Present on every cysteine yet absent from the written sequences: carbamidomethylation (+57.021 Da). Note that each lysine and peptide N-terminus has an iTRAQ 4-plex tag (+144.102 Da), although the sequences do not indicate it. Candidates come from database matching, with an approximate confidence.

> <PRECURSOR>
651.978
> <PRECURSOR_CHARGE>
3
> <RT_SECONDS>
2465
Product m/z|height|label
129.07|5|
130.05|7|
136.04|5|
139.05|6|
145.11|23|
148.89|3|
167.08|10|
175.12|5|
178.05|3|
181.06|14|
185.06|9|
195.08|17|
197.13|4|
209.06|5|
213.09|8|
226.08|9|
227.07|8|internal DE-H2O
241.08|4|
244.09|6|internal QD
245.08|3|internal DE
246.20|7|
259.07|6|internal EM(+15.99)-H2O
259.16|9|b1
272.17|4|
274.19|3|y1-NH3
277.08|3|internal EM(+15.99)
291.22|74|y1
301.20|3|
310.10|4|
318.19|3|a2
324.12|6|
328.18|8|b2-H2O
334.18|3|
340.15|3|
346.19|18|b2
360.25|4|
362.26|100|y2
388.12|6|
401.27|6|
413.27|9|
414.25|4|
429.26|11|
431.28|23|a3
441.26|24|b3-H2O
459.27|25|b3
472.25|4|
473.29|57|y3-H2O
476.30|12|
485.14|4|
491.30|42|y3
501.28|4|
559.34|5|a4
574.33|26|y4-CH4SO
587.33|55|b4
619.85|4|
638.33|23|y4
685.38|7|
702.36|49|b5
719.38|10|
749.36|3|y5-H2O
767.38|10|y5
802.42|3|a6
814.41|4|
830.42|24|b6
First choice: NSLQDQLDEEM(+15.99)EAK
Reliability: 99%
Other contenders: none found
Formula: C74[13C]6H132N20[15N]2O32S
Precursor neutral mass: 1952.912 Da
Residues whose order the peaks leave open: L7-E9

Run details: Organism(s): Homo sapiens. Recorded for this sample: material: brain vessel tissue; groups in itraq mix: control and three intracranial aneurysm subgroups (pooled). The protein sample was treated with trypsin for digestion. Which instrument and fragmentation? LTQ Orbitrap and HCD.